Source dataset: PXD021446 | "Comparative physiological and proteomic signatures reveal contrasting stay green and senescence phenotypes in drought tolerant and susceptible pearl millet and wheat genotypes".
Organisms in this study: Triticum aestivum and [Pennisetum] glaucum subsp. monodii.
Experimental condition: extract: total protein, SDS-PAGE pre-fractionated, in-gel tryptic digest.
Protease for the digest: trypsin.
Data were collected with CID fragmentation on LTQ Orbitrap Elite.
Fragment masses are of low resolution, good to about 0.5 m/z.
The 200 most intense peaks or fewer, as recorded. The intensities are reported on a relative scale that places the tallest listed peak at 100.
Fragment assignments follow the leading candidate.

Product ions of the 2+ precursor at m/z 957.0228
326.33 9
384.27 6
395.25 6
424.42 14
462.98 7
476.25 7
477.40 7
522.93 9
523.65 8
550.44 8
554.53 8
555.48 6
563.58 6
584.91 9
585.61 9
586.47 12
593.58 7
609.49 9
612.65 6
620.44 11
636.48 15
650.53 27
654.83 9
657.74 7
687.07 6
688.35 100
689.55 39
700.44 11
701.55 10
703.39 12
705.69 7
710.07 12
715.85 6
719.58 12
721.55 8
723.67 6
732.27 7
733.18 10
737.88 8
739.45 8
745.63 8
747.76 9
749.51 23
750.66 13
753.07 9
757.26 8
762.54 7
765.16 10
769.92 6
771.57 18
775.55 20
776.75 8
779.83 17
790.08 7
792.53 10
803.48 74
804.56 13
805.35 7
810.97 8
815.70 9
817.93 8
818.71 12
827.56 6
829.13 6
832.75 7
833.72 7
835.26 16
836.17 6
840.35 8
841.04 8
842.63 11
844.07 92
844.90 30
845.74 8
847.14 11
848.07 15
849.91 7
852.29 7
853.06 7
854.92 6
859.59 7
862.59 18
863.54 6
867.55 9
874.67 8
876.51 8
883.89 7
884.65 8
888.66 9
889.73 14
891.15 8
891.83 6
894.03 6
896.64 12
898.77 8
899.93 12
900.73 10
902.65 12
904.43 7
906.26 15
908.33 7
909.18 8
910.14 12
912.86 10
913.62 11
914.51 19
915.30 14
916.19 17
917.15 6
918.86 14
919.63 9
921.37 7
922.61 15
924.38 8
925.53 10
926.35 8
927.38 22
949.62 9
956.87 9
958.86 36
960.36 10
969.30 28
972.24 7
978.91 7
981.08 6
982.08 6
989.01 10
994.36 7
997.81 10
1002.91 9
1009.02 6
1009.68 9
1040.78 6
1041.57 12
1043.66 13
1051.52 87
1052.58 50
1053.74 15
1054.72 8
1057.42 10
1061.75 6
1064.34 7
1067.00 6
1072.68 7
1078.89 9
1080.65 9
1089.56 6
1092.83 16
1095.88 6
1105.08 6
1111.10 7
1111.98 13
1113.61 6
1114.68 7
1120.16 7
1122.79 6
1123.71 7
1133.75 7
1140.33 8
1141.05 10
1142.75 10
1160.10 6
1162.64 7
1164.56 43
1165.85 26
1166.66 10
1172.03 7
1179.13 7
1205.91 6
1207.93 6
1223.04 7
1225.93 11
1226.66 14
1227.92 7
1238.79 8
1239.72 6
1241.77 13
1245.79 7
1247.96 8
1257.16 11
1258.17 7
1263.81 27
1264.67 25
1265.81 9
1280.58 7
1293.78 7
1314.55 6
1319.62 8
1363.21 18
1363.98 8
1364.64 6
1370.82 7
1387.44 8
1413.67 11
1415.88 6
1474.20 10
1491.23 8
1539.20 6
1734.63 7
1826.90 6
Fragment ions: 476.25 y4, 650.53 b6, 688.35 y6, 689.55 y6 isotope, 721.55 a7, 749.51 b7, 750.66 b7 isotope, 803.48 y7, 804.56 y7 isotope, 844.07 y15++, 862.59 b8, 863.54 b8 isotope, 1051.52 y9, 1052.58 y9 isotope, 1164.56 y10, 1263.81 y11, 1264.67 y11 isotope
Assignment: ILPNIVVLTFDPDSDVR - 0.90
Modified residues: none
Formula: C87H141N21O27
Calculated monoisotopic mass: 1912.0306 Da
Precursor error: +0.2 ppm
Bond coverage: 7 of 16
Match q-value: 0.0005